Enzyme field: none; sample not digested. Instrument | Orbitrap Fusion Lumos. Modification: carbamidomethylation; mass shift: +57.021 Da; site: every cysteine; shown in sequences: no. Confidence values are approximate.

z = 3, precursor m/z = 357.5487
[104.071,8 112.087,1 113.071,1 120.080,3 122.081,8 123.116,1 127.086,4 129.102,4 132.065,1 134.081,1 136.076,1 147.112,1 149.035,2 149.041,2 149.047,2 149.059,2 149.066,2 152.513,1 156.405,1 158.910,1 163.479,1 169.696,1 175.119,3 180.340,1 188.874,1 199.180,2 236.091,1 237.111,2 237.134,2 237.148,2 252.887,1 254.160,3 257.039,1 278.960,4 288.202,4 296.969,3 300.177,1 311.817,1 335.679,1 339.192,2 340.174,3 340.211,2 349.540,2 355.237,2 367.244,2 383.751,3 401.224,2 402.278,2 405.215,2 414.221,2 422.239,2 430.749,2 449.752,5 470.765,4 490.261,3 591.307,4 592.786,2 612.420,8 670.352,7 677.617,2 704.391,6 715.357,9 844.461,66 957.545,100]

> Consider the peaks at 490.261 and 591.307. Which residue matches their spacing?
The gap amounts to 101.046; the matching residue is threonine (T) at residue mass 101.048.

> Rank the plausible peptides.
IPRITSDRL, probable, 85%; else PRITSDRLL, unlikely, 15%
The evidence is split between these peptides.

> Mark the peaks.
ion	m/z
immonium R-17	112.087
b(3)-18(2+)	175.119
y(2)	288.202
b(3)	367.244
y(7)-17(2+)	422.239
y(7)(2+)	430.749
y(8)-17(2+)	470.765
y(4)	490.261
y(5)	591.307
internal-PRITSD	670.352
y(6)	704.391
y(8)	957.545

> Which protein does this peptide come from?
Dihydropyrimidinase-related protein 2 (DPYSL2, Q16555), residues 9 to 17; it is shared, with other genes numbering 2.

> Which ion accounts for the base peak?
The peak at m/z 957.545 belongs to y(8), i.e. the last 8 residues (PRITSDRL), charge 1+.